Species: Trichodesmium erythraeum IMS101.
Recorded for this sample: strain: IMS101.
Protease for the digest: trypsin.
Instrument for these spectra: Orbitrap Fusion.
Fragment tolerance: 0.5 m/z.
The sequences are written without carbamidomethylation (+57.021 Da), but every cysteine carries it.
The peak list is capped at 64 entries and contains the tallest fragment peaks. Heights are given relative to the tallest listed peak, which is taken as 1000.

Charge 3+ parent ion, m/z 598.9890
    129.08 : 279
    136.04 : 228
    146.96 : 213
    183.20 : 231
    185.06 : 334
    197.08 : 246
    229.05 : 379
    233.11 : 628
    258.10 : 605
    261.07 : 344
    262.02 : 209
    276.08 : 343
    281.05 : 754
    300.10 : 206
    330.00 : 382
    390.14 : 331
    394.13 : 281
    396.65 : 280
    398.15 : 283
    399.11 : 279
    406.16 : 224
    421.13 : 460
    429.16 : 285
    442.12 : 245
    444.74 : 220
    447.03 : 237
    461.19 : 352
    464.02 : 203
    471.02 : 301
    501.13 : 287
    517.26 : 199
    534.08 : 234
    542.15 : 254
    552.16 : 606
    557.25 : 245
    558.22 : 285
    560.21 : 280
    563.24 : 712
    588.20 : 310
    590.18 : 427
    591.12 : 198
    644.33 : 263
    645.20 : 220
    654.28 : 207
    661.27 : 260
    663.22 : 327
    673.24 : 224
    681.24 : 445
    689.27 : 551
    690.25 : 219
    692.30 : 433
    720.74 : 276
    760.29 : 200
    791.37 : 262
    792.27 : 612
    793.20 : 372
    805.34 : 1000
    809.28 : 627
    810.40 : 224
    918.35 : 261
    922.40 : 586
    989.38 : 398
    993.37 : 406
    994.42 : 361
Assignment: FLEAEVIALQEYLEK
P(correct): 99%
Competing matches: none
Modifications: none
Calculated monoisotopic mass: 1793.9451 Da
Error: +0.0 ppm
Bonds covered: 12 of 14
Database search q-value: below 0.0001
Protein: Uncharacterized protein (Tery_2807, Q110U1)
Protein's organism: Trichodesmium erythraeum
Precursor neutral mass: 1793.945 Da
Order taken from the database: F1-L2, Y12-L13
Fragment assignments: 129.08 y1-H2O, 136.04 imm(Y), 146.96 y1, 233.11 a2, 261.07 b2, 276.08 y2, 390.14 b3, 461.19 b4, 552.16 y4, 558.22 b10++, 590.18 b5, 591.12 b5 isotope, 661.27 a6, 681.24 y5, 689.27 b6, 690.25 b6 isotope, 760.29 b13++, 791.37 y6-H2O, 809.28 y6, 810.40 y6 isotope, 922.40 y7, 993.37 y8